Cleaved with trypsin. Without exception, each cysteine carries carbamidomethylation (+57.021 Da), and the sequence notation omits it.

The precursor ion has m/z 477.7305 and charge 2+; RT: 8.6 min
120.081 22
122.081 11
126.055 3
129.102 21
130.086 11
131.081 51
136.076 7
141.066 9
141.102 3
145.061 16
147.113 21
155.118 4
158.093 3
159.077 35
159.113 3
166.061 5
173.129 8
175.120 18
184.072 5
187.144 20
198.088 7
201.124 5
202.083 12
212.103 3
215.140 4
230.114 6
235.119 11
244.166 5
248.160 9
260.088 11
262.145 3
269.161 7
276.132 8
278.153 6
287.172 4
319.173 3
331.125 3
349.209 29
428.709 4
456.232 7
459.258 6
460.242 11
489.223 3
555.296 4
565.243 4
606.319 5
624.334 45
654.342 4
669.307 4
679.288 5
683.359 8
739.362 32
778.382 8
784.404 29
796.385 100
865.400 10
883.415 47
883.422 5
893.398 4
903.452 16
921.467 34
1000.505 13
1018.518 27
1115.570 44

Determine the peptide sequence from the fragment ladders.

The precursor is at m/z 477.7305, its charge is 2+, and its neutral mass is 953.446 Da.

Here is the y series, read from the C-terminus and starting from water plus a proton (19.018):
y1 147.113: +128.095 = K
y2 248.160: +101.047 = T
y3 349.209: +101.049 = T
y5 624.334: +275.125 = possibly F + Q, or K + M(+15.99) (order not shown)
y6 739.362: +115.028 = D
y7 796.385: +57.023 = G
y8 883.415: +87.030 = S
MH+ - last y ion: 71.04 = A

b series, reading in from the N-terminus, initial value a proton (1.007):
b2 159.077: +158.070 = possibly A + S, or G + T (order not shown)
b4 331.125: +172.048 = possibly D + G (order not shown)

Sequence with mass gaps: ASGD<gap 275.125>TTK.

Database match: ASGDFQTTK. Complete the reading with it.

Gap 275.125 -> FQ (275.127)
Its calculated mass is 953.445 Da, and the precursor gives 953.446.

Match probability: 99%
Explained peaks:
ion	m/z
imm F	120.08
y1-H2O	129.10
y1-NH3	130.09
a2	131.08
b2-H2O	141.07
int SG	145.06
y1	147.11
b2	159.08
b3-H2O	198.09
int QT-H2O	212.10
int QT	230.11
y2	248.16
int SGD	260.09
int FQ	276.13
b4	331.13
y3	349.21
y4-H2O	459.26
y4-NH3	460.24
y5-H2O	606.32
y5	624.33
y6	739.36
y7	796.39
y8-H2O	865.40
y8	883.42
Probably co-isolated: GGSLPPHTQVHGSR, charge 3, m/z 477.25; its peaks: y1 175.12, b3 202.08, y3 319.17, y4 456.23, y6 683.36, y7 784.40, y8 921.47, y9 1018.52, y10 1115.57